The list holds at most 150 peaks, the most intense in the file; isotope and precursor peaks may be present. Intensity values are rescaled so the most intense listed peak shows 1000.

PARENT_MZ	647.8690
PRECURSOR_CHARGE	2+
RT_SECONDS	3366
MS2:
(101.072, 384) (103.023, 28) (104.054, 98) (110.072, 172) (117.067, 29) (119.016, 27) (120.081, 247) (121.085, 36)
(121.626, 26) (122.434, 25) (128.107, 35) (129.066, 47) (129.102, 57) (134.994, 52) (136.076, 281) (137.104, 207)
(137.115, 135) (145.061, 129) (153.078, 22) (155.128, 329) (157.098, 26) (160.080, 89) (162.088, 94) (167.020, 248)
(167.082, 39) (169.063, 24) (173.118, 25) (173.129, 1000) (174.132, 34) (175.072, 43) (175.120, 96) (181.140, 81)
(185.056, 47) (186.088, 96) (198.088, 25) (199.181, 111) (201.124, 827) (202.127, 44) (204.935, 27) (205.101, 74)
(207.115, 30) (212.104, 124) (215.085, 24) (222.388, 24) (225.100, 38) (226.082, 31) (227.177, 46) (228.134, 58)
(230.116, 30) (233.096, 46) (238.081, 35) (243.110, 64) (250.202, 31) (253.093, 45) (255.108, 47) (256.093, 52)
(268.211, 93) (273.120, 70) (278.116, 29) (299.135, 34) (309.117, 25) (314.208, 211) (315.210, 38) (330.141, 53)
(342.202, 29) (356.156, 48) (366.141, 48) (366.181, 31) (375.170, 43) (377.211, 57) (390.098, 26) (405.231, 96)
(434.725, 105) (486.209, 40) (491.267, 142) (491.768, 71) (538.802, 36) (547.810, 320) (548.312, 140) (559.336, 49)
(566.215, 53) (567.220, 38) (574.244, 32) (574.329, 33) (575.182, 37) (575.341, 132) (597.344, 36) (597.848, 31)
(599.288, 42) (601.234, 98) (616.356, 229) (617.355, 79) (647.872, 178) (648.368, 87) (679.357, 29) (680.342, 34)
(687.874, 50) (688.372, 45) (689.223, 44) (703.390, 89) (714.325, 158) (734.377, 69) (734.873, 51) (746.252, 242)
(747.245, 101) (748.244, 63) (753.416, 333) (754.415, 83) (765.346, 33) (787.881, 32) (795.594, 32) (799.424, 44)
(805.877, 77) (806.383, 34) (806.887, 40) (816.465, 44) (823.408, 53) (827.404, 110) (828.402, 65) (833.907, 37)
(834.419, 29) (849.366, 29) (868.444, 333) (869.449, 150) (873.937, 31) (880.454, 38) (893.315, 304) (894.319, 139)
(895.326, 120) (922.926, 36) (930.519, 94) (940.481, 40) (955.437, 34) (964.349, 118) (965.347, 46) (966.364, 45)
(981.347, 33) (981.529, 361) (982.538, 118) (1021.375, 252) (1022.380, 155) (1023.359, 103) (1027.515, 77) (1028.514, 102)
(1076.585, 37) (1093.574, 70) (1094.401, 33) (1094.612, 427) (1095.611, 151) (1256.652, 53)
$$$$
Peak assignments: imm(H) 110.072, internal-GS-CO 117.067, imm(F) 120.081, imm(F) iso1 121.085, y1-H2O 137.115, internal-GS 145.061, y1 155.128, a2 173.129, a2 iso1 174.132, internal-II-CO 199.181, b2 201.124, b2 iso1 202.127, internal-DH-CO 225.100, internal-II 227.177, y2-H2O 250.202, internal-DH 253.093, y2 268.211, b3 314.208, b3 iso1 315.210, internal-IID 342.202, internal-IDH 366.181, y7++ 377.211, y8++ 434.725, y9++ 491.267, y9++ iso1 491.768, y10-H2O++ 538.802, y10++ 547.810, y10++ iso1 548.312, y5 559.336, y11++ 597.344, y11++ iso1 597.848, y6 616.356, y6 iso1 617.355, p++ 647.872, p++ iso1 648.368, y7 753.416, y7 iso1 754.415, y8 868.444, y8 iso1 869.449, b9 880.454, y9 981.529, y9 iso1 982.538, b10 1027.515, y10 1094.612, y10 iso1 1095.611
Call: TVIIDHGSGFLK[Label:13C(6)15N(2)]
Est. probability: 99%
PTMs: a heavy SILAC label on K12
Molecular formula: C53[13C]6H95N13[15N]2O17
Matched intensity: 50%
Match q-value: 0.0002
Species: Homo sapiens
Observed mass: 1293.723 Da

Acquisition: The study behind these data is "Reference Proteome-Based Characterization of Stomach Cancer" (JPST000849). The sample material stems from Homo sapiens. The sample: strain: SNU-16; material: cells; health: stomach cancer; fraction: fraction 6. Digestion enzyme: trypsin. Precursors were fragmented using HCD; instrument: Q Exactive.